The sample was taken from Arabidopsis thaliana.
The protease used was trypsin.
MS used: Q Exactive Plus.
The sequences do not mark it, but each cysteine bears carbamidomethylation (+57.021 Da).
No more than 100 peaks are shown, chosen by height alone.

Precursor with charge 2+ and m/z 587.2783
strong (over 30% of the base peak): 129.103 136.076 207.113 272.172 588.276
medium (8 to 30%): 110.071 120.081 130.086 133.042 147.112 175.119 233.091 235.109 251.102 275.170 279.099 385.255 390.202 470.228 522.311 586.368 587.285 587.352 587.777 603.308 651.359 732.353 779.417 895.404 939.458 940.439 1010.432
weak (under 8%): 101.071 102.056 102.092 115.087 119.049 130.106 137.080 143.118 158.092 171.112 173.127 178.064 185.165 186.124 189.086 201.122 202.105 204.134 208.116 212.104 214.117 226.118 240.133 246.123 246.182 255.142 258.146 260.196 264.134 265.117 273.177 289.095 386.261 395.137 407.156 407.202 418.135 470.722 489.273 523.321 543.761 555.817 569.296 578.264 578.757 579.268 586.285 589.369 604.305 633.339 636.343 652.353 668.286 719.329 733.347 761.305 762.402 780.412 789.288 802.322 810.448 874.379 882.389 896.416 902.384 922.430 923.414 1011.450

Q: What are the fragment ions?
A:
- 175.119: y(1)
- 272.172: y(2)
- 385.255: y(3)
- 522.311: y(4)
- 651.359: y(5)
- 779.417: y(6)
- 939.458: y(7)
- 470.228: y(7) 2+
- 543.761: y(8) 2+
- 235.109: b(2)
- 395.137: b(3)
- 789.288: b(6)
- 902.384: b(7)
- 158.092: y(1)-NH3
- 255.142: y(2)-NH3
- 633.339: y(5)-H2O
- 762.402: y(6)-NH3
- 922.430: y(7)-NH3
- 207.113: a(2)
- 761.305: a(6)
- 578.264: precursor-H2O 2+
- 578.757: precursor-NH3 2+
- 101.071: imm Q
- 102.056: imm E
- 110.071: imm H
- 120.081: imm F
- 133.042: imm C(cam)
- 208.116: a(2) M+1
- 273.177: y(2) M+1
- 386.261: y(3) M+1

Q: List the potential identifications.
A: SFCQEHLPR
Match probability: 99%
Other contenders: none
Probably co-isolated: YDYENVDAGK/2 at m/z 587.26, with y(1) 147.112, y(2) 204.134, y(3) 275.170, b(2) 279.099, y(4) 390.202, y(6) 603.308, y(7) 732.353